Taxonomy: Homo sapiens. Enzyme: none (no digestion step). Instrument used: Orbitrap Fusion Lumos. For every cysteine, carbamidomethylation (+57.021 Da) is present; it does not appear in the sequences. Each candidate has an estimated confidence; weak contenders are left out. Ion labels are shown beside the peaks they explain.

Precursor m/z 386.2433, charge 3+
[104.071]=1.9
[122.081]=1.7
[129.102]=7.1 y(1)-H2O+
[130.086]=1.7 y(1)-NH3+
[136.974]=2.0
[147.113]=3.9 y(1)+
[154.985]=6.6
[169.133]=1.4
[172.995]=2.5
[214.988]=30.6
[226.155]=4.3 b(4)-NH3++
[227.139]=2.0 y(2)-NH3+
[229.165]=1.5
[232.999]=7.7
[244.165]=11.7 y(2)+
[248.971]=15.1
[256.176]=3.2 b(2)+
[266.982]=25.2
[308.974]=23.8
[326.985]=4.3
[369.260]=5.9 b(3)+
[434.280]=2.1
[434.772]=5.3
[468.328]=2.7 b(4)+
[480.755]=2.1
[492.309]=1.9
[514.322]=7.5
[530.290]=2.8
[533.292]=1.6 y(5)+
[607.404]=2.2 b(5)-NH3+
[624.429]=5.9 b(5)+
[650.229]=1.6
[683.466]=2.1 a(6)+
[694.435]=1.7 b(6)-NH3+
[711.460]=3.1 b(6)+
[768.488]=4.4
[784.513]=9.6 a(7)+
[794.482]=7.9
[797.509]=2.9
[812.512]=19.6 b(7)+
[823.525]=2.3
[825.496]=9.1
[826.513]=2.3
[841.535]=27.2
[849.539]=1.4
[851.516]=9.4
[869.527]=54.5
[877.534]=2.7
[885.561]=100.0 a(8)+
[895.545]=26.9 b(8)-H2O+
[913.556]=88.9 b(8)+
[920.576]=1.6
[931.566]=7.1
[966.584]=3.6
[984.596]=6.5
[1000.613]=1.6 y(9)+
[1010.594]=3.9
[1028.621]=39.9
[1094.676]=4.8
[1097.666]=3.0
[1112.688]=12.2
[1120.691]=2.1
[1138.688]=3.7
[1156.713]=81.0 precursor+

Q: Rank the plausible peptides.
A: RVLVRSTTPK (0.99)